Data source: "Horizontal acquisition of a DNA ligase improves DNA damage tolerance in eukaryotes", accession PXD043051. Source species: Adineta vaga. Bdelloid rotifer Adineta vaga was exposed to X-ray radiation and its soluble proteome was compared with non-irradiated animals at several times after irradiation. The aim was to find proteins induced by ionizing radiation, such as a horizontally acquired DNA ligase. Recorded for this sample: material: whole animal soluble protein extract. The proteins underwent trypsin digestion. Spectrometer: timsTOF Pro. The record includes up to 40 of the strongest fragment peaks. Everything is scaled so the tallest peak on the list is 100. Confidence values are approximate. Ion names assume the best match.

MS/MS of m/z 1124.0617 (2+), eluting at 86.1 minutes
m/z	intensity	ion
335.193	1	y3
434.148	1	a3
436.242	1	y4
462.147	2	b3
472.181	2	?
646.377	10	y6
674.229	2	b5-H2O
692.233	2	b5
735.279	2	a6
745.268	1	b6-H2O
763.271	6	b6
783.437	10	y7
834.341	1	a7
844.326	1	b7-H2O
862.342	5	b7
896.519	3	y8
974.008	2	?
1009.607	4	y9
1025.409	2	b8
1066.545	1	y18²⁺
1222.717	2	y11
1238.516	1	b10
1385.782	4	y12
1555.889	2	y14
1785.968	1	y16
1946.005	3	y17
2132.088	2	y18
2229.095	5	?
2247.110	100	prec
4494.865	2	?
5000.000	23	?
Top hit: DWC(cam)TEAVYNVLIHPITTSK
Confidence: firm, 99%
PTMs: carbamidomethylation on C3 | Theoretical neutral mass: 2246.1042 Da | Mass error: +2.1 ppm | Backbone bonds with an ion: 13 of 18 | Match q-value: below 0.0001 | Neutral mass: 2246.109 Da | Residues the ladder does not order: T4-E5, N9-V10, P14-I15, T17-K19